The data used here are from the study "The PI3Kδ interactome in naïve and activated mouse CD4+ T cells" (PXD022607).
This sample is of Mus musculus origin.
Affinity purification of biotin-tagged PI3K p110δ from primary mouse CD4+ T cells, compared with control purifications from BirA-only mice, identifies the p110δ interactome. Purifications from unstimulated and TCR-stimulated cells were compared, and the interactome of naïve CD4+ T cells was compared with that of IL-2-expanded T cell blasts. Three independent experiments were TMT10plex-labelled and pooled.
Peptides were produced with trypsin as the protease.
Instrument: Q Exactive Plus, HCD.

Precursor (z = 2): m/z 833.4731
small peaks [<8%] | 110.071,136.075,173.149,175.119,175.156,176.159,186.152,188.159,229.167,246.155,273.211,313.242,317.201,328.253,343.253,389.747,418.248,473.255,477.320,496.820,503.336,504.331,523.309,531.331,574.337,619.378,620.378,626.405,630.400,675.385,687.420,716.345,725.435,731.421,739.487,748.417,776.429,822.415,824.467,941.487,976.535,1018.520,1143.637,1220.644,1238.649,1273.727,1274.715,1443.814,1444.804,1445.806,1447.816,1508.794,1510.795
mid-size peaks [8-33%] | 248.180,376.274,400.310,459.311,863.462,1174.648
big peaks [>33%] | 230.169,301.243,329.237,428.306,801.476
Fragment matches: 230.169: intact tag | 301.243: a1 | 329.237: b1 | 376.274: y1 | 400.310: a2 | 428.306: b2 | 459.311: y2-CH4SO | 523.309: y2 | 574.337: y3-CH4SO | 626.405: b4 | 675.385: y4-CH4SO | 739.487: b5 | 776.429: y5-CH4SO | 801.476: p-CH4SO++ | 822.415: y5-H2O | 824.467: p-H2O++ | 863.462: y6-CH4SO | 1143.637: b9 | 1174.648: y9-CH4SO | 1220.644: y9-H2O | 1238.649: y9
Peptide: [TMT6plex]-VVPTLSTTDM[Oxidation]K[TMT6plex] [almost certain]
Mods: a TMT 6/10/11-plex tag on the N-terminus, oxidation on M10 and a TMT 6/10/11-plex tag on K11
Formula: C67[13C]8H130N14[15N]2O23S
Theoretical neutral mass: 1664.9425 Da
Matched intensity: 76%
Backbone bonds with an ion: 6 of 10
Taxon: Mus musculus
Order not fixed by the main ion series: P3-T4, S6-D9